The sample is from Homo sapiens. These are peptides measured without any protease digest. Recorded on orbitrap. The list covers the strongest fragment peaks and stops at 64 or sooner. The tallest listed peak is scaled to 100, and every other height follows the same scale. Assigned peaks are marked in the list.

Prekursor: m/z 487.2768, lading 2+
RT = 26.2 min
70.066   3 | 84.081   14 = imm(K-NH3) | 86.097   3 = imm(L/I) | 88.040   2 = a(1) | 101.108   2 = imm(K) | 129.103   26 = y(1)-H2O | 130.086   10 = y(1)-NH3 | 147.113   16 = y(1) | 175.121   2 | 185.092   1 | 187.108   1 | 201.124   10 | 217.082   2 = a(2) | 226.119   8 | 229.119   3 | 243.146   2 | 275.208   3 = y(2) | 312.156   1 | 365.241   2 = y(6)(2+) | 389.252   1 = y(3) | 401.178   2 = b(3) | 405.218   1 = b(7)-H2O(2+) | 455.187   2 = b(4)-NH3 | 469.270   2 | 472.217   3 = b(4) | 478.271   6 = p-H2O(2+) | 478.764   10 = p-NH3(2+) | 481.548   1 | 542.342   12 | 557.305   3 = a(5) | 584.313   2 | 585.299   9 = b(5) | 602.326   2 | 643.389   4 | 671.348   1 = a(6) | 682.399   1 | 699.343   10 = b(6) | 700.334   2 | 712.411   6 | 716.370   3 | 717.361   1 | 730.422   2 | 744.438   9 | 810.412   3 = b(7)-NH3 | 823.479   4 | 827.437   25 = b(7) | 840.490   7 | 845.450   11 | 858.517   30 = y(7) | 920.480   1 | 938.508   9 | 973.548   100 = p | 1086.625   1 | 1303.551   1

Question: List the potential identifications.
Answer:
1) DERAINKK, very strong, 99%

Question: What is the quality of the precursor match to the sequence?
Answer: The theoretical value, m/z 487.2749, yields a relative error of +3.9 ppm.

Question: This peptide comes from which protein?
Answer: Plastin-1 (PLS1, Q14651), residues 178 to 185 (not unique: other genes encoding it, 1).

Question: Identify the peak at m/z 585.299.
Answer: The signal at m/z 585.299 is annotated b(5): the first 5 residues (DERAI), charge 1+.

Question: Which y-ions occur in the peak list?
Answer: y1, y2, y3, y6 and y7.